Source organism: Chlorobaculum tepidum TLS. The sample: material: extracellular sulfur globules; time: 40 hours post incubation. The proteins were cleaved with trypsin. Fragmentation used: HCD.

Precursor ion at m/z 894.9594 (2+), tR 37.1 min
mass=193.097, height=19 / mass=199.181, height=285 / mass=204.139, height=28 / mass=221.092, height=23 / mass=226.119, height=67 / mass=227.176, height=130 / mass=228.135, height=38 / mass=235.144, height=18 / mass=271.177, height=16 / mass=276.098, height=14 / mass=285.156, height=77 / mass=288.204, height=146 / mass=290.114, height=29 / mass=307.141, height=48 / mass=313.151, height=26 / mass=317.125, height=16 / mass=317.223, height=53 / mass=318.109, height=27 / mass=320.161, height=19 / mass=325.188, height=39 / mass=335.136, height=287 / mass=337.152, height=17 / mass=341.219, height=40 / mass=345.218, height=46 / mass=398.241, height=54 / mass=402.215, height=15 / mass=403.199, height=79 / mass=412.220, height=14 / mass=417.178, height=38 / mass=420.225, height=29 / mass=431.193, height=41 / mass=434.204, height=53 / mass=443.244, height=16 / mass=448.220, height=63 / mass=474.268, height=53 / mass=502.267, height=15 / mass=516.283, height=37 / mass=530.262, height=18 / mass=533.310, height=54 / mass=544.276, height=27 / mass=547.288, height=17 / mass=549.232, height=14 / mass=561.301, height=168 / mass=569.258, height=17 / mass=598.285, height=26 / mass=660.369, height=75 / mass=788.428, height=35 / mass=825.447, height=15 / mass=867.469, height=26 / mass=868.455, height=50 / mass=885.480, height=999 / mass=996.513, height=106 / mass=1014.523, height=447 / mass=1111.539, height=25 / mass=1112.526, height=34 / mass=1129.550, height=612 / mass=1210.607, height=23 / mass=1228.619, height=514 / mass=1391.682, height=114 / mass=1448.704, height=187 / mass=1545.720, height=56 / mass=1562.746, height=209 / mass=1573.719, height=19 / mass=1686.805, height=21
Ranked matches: {"IINGYVDEPQVSGEIR": 0.99}
Calculated monoisotopic mass: 1787.9054 Da
Error: -0.6 ppm
Matched intensity: 88%
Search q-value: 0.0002
Assigned peaks: int(GY-CO) at 193.10 | a2 at 199.18 | int(GY) at 221.09 | int(PQ) at 226.12 | b2 at 227.18 | int(IN) at 228.14 | y2-NH3 at 271.18 | int(ING) at 285.16 | y2 at 288.20 | int(GYV) at 320.16 | int(PQV) at 325.19 | int(NGY) at 335.14 | b3 at 341.22 | b4 at 398.24 | int(PQVS) at 412.22 | int(NGYV) at 434.20 | y8²⁺ at 443.24 | int(INGY) at 448.22 | y4 at 474.27 | a5 at 533.31 | b5-NH3 at 544.28 | b5 at 561.30 | int(PQVSGE) at 598.29 | b6 at 660.37 | y7 at 788.43 | y8-H2O at 867.47 | y8-NH3 at 868.46 | y8 at 885.48 | y9-H2O at 996.51 | y9 at 1014.52 | b10-H2O at 1111.54 | b10-NH3 at 1112.53 | b10 at 1129.55 | b11-H2O at 1210.61 | b11 at 1228.62 | y12 at 1391.68 | y13 at 1448.70 | y14-NH3 at 1545.72 | y14 at 1562.75